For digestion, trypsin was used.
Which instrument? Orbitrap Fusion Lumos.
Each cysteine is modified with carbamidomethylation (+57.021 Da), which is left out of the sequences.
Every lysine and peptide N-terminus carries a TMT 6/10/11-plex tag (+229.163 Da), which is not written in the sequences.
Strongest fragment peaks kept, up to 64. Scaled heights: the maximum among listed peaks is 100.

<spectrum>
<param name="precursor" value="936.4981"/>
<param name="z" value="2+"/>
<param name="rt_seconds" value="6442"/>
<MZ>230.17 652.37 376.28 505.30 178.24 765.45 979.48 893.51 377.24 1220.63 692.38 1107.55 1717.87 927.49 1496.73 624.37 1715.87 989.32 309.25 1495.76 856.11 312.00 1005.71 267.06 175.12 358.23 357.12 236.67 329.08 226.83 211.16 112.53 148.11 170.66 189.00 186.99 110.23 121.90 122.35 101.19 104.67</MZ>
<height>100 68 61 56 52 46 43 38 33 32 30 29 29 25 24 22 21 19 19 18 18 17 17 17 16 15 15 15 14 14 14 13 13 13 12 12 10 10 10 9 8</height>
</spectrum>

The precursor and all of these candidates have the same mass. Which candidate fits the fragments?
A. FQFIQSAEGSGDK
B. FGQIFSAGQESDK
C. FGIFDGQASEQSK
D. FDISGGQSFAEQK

Result: A, FQFIQSAEGSGDK. Matching b and y ions: 12 for A, 4 for B, 4 for C and 5 for D.

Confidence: 0.99
Fragment annotation: 230.17 tag ion, 376.28 y1+, 377.24 b1+, 505.30 b2+, 624.37 a3+, 652.37 b3+, 692.38 y5+, 765.45 b4+, 893.51 b5+, 927.49 prec-H2O++, 979.48 y8+, 1107.55 y9+, 1220.63 y10+, 1495.76 y12+, 1496.73 b12+